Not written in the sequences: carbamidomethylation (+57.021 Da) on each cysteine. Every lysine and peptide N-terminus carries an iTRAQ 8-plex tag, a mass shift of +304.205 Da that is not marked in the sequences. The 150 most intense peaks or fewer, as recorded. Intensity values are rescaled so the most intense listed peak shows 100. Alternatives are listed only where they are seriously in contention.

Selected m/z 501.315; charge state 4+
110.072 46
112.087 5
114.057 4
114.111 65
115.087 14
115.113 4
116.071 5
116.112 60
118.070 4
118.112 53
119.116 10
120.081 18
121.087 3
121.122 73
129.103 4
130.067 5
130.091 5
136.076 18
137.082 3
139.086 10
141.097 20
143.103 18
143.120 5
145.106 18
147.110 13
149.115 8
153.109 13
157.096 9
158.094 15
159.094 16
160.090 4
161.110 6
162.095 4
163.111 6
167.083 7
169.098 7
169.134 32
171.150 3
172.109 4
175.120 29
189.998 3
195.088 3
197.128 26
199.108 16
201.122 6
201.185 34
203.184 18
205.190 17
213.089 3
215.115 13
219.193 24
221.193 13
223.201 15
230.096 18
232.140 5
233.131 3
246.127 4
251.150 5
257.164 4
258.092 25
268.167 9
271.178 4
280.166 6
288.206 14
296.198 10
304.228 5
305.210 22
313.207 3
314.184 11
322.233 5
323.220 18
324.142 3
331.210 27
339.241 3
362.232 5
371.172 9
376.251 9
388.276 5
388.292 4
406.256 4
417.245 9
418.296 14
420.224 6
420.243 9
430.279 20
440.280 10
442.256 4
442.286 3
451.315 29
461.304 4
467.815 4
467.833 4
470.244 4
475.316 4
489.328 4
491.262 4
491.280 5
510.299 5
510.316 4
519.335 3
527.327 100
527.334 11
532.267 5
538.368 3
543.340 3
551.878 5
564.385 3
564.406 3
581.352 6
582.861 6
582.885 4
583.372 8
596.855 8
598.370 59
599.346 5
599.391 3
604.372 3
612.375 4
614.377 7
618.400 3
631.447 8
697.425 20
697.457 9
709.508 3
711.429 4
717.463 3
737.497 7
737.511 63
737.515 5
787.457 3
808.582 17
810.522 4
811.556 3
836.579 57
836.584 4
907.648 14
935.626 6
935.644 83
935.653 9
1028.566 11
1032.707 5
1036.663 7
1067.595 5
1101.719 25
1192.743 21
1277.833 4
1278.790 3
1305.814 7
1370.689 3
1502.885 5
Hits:
1. KVVPCLVAPVVGR, probability 99%
Calculated monoisotopic mass: 2001.2382 Da
Share of listed intensity explained: 40%
Backbone bonds with an ion: 12 of 12
Observed mass: 2001.231 Da
Order not fixed by the main ion series: none
Fragment assignments:
112.087: Imm-R-NH3
114.111: tag reporter
115.113: tag reporter
116.112: tag reporter
118.112: tag reporter
119.116: tag reporter
121.122: tag reporter
158.094: y(1)-NH3
175.120: y(1)
215.115: y(2)-NH3
232.140: y(2)
268.167: int. VAP
296.198: int. VVP
314.184: y(3)-NH3
331.210: y(3)
430.279: y(4)
470.244: int. VPCL
510.299: y(5)-NH3
527.327: y(5)
581.352: y(6)-NH3
598.370: y(6)
697.425: y(7)
709.508: a(1)
737.515: b(1)
808.582: a(2)
810.522: y(8)
836.579: b(2)
907.648: a(3)
935.653: b(3)
1032.707: b(4)
1067.595: y(10)
1192.743: b(5)
1277.833: a(6)
1305.814: b(6)

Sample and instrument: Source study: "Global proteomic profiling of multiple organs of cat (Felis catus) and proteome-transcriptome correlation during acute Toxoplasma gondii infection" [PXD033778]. The sample was obtained from Felis catus. Proteolysis: trypsin. MS used: TripleTOF 5600.